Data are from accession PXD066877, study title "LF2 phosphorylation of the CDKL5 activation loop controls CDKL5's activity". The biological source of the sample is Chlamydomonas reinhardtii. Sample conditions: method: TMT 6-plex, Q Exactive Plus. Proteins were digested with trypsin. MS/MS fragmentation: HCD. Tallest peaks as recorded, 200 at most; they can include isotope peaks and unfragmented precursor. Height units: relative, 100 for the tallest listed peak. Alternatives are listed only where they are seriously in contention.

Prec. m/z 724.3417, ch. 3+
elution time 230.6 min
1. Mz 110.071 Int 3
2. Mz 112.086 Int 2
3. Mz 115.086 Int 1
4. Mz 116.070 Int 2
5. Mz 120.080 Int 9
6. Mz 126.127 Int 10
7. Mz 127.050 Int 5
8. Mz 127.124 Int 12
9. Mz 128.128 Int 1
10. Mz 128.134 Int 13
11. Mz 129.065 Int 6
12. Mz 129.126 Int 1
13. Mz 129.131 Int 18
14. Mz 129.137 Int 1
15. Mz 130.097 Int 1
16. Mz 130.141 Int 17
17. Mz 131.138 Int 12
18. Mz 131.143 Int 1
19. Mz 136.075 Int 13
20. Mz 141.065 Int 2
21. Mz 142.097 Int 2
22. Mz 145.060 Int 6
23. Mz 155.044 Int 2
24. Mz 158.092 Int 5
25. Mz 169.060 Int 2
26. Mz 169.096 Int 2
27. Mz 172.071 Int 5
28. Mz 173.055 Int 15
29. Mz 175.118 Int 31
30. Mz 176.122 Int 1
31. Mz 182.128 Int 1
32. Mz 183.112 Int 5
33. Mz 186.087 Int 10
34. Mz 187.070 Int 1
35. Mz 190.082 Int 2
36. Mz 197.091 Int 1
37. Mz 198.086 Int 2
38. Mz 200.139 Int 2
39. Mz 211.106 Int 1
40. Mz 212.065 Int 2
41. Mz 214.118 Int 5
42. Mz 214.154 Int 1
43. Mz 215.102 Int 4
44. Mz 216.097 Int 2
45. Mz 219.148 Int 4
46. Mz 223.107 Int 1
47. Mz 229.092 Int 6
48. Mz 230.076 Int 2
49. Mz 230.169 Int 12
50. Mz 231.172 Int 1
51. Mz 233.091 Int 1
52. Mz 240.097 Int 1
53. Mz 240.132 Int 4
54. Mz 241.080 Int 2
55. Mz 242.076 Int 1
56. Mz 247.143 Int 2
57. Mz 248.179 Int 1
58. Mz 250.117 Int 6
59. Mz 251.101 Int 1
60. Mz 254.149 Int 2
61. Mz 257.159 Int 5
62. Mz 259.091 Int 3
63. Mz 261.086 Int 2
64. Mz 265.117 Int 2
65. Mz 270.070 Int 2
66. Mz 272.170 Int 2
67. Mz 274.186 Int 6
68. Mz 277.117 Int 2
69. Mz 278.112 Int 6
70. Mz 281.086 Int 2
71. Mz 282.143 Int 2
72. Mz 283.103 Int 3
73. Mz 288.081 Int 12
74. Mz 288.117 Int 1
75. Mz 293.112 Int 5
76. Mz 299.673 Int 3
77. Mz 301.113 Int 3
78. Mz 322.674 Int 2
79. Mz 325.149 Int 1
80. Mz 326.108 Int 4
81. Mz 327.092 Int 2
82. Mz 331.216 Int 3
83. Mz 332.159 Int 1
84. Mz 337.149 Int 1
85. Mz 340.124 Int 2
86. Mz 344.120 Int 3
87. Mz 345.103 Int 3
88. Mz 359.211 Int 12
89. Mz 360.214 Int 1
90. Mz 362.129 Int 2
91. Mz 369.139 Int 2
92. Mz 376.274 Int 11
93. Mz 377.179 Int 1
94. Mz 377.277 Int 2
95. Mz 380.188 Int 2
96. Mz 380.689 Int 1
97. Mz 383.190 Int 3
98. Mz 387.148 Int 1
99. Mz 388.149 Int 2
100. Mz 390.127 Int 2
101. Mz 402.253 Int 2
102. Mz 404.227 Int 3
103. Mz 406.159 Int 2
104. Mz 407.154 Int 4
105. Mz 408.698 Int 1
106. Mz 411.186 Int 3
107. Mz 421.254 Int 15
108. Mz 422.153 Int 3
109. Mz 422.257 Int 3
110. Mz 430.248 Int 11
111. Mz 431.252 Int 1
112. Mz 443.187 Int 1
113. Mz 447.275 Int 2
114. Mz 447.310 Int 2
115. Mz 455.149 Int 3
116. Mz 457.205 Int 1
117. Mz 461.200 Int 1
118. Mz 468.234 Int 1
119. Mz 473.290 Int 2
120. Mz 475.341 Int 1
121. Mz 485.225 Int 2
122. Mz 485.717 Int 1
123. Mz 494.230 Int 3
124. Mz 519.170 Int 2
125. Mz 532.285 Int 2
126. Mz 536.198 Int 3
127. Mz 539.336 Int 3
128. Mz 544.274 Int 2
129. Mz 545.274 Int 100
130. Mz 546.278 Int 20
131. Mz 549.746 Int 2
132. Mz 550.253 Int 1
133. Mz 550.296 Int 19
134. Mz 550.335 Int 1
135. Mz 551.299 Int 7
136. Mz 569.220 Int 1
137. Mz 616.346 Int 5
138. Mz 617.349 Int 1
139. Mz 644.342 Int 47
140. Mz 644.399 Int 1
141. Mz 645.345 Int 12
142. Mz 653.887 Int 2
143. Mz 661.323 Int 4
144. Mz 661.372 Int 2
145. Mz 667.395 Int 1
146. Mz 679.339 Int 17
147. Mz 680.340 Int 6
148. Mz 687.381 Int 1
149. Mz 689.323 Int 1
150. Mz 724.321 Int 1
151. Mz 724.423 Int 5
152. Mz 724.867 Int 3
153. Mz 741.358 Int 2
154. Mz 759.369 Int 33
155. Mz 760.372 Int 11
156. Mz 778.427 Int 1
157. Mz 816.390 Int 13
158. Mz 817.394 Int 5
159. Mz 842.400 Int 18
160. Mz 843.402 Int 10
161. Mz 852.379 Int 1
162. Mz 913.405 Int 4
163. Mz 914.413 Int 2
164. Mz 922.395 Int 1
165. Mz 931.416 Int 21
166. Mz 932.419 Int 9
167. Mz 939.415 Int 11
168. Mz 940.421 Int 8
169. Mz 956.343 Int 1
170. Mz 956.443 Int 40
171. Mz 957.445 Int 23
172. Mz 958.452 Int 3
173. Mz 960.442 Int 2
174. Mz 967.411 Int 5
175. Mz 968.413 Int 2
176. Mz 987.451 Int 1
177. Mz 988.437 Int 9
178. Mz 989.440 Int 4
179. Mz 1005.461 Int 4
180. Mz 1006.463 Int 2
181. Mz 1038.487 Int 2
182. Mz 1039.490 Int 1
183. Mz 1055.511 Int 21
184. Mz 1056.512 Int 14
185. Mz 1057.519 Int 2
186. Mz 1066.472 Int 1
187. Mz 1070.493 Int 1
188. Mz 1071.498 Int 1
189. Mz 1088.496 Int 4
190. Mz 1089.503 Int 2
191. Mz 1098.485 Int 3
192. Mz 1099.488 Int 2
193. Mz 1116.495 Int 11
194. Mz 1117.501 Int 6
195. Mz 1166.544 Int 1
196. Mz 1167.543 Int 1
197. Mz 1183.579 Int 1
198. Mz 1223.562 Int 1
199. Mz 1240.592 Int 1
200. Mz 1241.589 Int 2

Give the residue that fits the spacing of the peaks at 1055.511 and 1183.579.
The gap comes to 128.068. The residue that fits is glutamine (Q), residue mass 128.059.

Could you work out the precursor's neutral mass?
The expression (m/z − 1.00728) × 3 evaluates to 2170.003 Da.

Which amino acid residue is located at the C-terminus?
R, that is, arginine.

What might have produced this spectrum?
[+229.1629]-EADVDGDGQVNYEEFVR 0.99

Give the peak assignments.
y1 +R 175.118, y2 +V 274.186, y3 +F 421.254, y4 +E 550.296, y5 +E 679.339, y6 +Y 842.400, y7 +N 956.443, y8 +V 1055.511, y9 +Q 1183.579, y10 +G 1240.592, b1 +[+229.1629]-E 359.211, b2 +A 430.248, b3 +D 545.274, b4 +V 644.342, b5 +D 759.369, b6 +G 816.390, b7 +D 931.416, b8 +G 988.437, b9 +Q 1116.495, y1-NH3 158.092, y2-NH3 257.159, y3-NH3 404.227, y4-H2O 532.285, y5-H2O 661.323, y7-NH3 939.415, y8-NH3 1038.487, y9-NH3 1166.544, y10-NH3 1223.562, b5-H2O 741.358, b7-H2O 913.405, b9-H2O 1098.485, a1 331.216, a2 402.253, a4 616.346, a8 960.442, a9 1088.496, internal DG-CO 145.060, internal DG 173.055, internal GQ 186.087, internal AD 187.070, internal VN 214.118, internal DV 215.102, internal FV-CO 219.148, internal GDG 230.076, internal EE-H2O 241.080, internal FV 247.143, internal NY-CO 250.117, internal EE 259.091, internal YE-CO 265.117, internal EF 277.117, internal NY 278.112, internal DGD 288.081, internal YE 293.112, internal DGQ 301.113, internal DGDG 345.103, internal VNY 377.179, internal DVDG 387.148, internal EEF-H2O 388.149, internal EEF 406.159, internal NYE 407.154, internal YEE 422.153, internal NYEE 536.198, internal YEEF 569.220, imm(R-NH3) 112.086, imm(F) 120.080, imm(Y) 136.075, cleaved tag 230.169, tag reporter 126.127, tag reporter 127.124, tag reporter 128.128, tag reporter 128.134, tag reporter 129.126, tag reporter 129.131, tag reporter 129.137, tag reporter 130.141, tag reporter 131.138, tag reporter 131.143, y1 isotope 176.122, cleaved tag isotope 231.172, b1 isotope 360.214, y3 isotope 422.257, b2 isotope 431.252, b3 isotope 546.278, y4 isotope 551.299, a4 isotope 617.349, b4 isotope 645.345, y5 isotope 680.340, b5 isotope 760.372, b6 isotope 817.394, y6 isotope 843.402, b7-H2O isotope 914.413, b7 isotope 932.419, y7-NH3 isotope 940.421, y7 isotope 957.445, y7 2nd isotope 958.452, b8 isotope 989.440, y8-NH3 isotope 1039.490, y8 isotope 1056.512, y8 2nd isotope 1057.519, a9 isotope 1089.503, b9-H2O isotope 1099.488, b9 isotope 1117.501, y9-NH3 isotope 1167.543

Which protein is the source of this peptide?
Calmodulin (P04352), residues 131 to 147.

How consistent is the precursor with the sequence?
Computed m/z 724.3412, giving +0.7 ppm error.

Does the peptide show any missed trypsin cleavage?
Missed cleavages: none.

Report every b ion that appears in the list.
b1, b2, b3, b4, b5, b6, b7, b8 and b9.